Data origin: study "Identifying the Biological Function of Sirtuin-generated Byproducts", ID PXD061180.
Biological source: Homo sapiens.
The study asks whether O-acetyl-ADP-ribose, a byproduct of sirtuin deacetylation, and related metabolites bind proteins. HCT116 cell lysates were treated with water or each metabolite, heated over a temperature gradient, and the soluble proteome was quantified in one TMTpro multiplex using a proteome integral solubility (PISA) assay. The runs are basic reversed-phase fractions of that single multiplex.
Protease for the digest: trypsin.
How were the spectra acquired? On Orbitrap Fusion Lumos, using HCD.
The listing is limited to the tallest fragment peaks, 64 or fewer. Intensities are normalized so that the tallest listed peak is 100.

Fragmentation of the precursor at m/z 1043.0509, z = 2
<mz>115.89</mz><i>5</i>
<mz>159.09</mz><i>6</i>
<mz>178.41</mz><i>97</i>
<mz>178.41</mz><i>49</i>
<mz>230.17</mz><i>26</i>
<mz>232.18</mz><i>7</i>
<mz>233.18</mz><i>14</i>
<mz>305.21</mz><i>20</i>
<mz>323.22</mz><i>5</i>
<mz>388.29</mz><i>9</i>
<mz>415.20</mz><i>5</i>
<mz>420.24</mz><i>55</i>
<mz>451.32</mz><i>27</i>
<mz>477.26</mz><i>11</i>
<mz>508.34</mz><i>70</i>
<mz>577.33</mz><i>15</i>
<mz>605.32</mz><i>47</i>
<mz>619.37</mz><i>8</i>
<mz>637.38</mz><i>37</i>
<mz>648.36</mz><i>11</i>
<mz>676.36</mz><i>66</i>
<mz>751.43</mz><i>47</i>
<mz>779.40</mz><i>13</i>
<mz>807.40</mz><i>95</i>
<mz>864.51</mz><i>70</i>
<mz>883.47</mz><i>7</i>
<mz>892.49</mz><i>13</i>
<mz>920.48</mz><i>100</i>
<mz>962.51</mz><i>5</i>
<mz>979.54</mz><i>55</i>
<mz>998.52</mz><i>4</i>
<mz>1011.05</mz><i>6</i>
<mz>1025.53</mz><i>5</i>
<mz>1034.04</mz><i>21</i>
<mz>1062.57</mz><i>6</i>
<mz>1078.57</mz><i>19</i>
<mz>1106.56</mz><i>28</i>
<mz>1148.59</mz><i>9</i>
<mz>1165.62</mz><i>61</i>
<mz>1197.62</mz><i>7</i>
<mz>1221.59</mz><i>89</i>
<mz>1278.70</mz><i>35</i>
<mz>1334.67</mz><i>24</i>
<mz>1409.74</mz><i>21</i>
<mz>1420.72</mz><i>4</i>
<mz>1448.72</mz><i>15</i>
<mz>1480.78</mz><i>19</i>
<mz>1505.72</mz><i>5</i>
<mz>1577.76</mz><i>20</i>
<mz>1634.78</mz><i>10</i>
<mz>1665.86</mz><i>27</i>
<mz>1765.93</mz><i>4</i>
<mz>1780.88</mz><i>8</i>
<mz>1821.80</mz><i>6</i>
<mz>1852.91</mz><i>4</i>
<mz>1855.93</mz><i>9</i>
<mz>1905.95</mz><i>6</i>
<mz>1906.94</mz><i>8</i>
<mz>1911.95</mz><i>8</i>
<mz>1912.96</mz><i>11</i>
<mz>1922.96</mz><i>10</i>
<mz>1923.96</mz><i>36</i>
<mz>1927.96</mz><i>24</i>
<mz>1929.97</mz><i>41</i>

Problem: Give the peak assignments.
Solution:
m/z 451.32: y(1)
m/z 508.34: y(2)
m/z 637.38: y(3)
m/z 751.43: y(4)
m/z 864.51: y(5)
m/z 979.54: y(6)
m/z 1165.62: y(7)
m/z 1278.70: y(8)
m/z 1409.74: y(9)
m/z 1480.78: y(10)
m/z 1665.86: y(12)
m/z 420.24: b(1)
m/z 477.26: b(2)
m/z 605.32: b(3)
m/z 676.36: b(4)
m/z 807.40: b(5)
m/z 920.48: b(6)
m/z 1106.56: b(7)
m/z 1221.59: b(8)
m/z 1334.67: b(9)
m/z 1448.72: b(10)
m/z 1577.76: b(11)
m/z 1634.78: b(12)
m/z 619.37: y(3)-18
m/z 962.51: y(6)-17
m/z 1148.59: y(7)-17
m/z 577.33: a(3)
m/z 648.36: a(4)
m/z 779.40: a(5)
m/z 892.49: a(6)
m/z 1078.57: a(7)
m/z 1420.72: a(10)
m/z 1034.04: p-18^2
m/z 415.20: internal-LWD
m/z 159.09: immonium W
m/z 305.21: whole tag

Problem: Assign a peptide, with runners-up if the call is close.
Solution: [TMTpro]-DGQAMLWDLNEGK[TMTpro]
Certainty: 99%

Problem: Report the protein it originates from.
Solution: Small ribosomal subunit protein RACK1 (RACK1, P63244), residues 213 to 225.

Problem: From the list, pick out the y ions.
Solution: y1, y2, y3, y4, y5, y6, y7, y8, y9, y10 and y12.

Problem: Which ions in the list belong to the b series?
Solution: b1, b2, b3, b4, b5, b6, b7, b8, b9, b10, b11 and b12.

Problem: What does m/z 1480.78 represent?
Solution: It is y(10) at m/z 1480.78: the last 10 residues (AMLWDLNEGK), charge 1+.